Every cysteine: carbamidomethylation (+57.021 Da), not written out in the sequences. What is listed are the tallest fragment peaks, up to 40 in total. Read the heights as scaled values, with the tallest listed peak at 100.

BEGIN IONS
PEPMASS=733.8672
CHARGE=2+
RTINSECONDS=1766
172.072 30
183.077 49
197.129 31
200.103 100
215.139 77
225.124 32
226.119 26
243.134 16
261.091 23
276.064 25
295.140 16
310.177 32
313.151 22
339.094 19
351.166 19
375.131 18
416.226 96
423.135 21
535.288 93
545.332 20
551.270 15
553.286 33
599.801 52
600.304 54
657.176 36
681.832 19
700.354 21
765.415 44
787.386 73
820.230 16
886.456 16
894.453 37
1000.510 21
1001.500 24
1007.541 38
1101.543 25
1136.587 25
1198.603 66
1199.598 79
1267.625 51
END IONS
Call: AQMELEGYGLVEK
Confidence: secure
Close rivals: none close
Modified residues: none; Chemical formula: C64H103N15O22S; Calculated monoisotopic mass: 1465.7123 Da; Share of listed intensity explained: 24%; Bonds covered: 6 of 12; Measured neutral mass: 1465.720 Da; Order not fixed by the main ion series: A1-Q2, G7-Y8, G9-K13
Annotation: b2-NH3 183.077, b2 200.103, y5 545.332, y7 765.415, y8 894.453, y9 1007.541, y10 1136.587, y11 1267.625
Probably mixed in: ELGNCDFYPTNVSFHPSGR (3+, m/z 733.00): b2 243.134, y4 416.226, y5 553.286, y6 700.354, y7 787.386, y8 886.456, y10 1101.543, y11 1198.603

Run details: Protease for the digest: trypsin. Note that fragmentation was by HCD.